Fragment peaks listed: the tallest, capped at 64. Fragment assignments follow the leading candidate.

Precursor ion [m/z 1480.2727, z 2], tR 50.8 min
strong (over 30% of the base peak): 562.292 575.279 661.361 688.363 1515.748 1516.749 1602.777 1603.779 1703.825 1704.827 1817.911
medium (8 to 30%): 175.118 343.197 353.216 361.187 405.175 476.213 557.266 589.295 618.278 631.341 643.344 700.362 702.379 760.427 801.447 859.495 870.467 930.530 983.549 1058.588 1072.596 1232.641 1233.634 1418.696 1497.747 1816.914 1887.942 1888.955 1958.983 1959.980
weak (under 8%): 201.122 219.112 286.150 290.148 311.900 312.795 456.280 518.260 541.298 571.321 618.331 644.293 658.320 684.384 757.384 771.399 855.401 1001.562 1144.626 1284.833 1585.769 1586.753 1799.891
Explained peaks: none
First choice: no confident match
Neutral mass: 2958.531 Da

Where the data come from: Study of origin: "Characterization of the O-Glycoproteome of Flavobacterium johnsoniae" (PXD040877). The sample was sourced from Flavobacterium johnsoniae UW101. Sample conditions: strain: UW101; material: soluble fraction; extract: SDS-PAGE gel bands, trypsin digest. The enzyme used for digestion was trypsin. What were the spectra measured on? Orbitrap Fusion Lumos.